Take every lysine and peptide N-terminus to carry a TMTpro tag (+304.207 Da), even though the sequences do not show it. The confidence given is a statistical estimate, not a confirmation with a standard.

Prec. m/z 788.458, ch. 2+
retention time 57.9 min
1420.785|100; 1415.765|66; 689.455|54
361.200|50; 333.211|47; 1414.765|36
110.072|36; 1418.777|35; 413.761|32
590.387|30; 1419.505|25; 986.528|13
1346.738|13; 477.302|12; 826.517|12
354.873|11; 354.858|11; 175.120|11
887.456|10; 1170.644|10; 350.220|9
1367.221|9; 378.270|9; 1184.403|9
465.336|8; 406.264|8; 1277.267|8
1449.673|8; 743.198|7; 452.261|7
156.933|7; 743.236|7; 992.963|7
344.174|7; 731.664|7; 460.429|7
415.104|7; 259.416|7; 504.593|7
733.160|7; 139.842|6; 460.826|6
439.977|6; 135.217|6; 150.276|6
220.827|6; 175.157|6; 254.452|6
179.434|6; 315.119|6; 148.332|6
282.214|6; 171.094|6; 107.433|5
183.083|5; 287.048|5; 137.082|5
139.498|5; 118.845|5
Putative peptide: TAIVHLFEWR, probability 99%
Modified residues: only the fixed ones; Chemical formula: C69[13C]7H115N17[15N]2O17; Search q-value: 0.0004; Measured neutral mass: 1574.901 Da; Order not shown by the fragments: L6-E8
Peak identities: Imm-H (110.072), y1+ (175.120), y2-NH3+ (344.174), internal IVH (350.220), y2+ (361.200), a1+ (378.270), b1+ (406.264), b5++ (413.761), b2+ (477.302), b3+ (590.387), b4+ (689.455), b5+ (826.517), y6+ (887.456), y7+ (986.528), y9+ (1170.644)

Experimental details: Sampled organism(s): Mus musculus. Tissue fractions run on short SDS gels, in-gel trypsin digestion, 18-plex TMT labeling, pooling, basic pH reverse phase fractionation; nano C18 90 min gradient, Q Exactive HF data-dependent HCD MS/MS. Sample conditions: run type: fraction series; material: white adipose tissue; fraction: basic pH reverse phase fraction 12. Proteolytic enzyme: trypsin. Run on Q Exactive HF, fragmented with HCD.